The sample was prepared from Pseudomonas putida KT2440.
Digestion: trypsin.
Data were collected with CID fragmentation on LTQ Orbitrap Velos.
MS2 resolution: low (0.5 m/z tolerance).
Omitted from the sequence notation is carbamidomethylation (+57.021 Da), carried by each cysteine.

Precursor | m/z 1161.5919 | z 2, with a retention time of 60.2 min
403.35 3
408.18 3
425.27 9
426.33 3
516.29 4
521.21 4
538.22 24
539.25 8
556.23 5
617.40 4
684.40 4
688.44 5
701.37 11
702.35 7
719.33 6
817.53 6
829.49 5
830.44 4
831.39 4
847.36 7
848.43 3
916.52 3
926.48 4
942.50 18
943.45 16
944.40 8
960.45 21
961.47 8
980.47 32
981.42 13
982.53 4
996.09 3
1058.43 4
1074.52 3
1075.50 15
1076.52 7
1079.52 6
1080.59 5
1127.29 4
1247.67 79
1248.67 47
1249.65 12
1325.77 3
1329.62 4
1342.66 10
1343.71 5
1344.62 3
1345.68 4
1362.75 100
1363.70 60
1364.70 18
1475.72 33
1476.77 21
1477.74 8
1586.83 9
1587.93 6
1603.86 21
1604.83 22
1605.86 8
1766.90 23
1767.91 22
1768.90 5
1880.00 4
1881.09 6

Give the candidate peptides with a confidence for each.
EGQQLYQIDPAVYEATLANAK
Estimated confidence: 0.90

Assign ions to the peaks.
[(403.35, "y4"), (516.29, "y5 +L"), (617.40, "y6 +T"), (688.44, "y7 +A"), (817.53, "y8 +E"), (980.47, "y9 +Y"), (1079.52, "y10 +V"), (1247.67, "y12 +PA"), (1362.75, "y13 +D"), (1475.72, "y14 +I"), (1603.86, "y15 +Q"), (1766.90, "y16 +Y"), (1880.00, "y17 +L"), (556.23, "b5"), (719.33, "b6 +Y"), (847.36, "b7 +Q"), (960.45, "b8 +I"), (1075.50, "b9 +D"), (1342.66, "b12 +PAV"), (1345.68, "y13-17"), (1586.83, "y15-17"), (425.27, "b4-18"), (538.22, "b5-18"), (701.37, "b6-18"), (829.49, "b7-18"), (942.50, "b8-18"), (1058.43, "b9-17"), (1325.77, "b12-17"), (426.33, "b4-18 M+1"), (848.43, "b7 M+1"), (961.47, "b8 M+1"), (981.42, "y9 M+1"), (1076.52, "b9 M+1"), (1080.59, "y10 M+1"), (1248.67, "y12 M+1"), (1343.71, "b12 M+1"), (1363.70, "y13 M+1"), (1476.77, "y14 M+1"), (1587.93, "y15-17 M+1"), (1604.83, "y15 M+1"), (1767.91, "y16 M+1")]

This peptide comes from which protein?
Probable efflux pump periplasmic linker TtgA (ttgA, Q88N30), residues 86 to 106.

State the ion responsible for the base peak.
It is y13 at m/z 1362.75: the last 13 residues (DPAVYEATLANAK), charge 1+.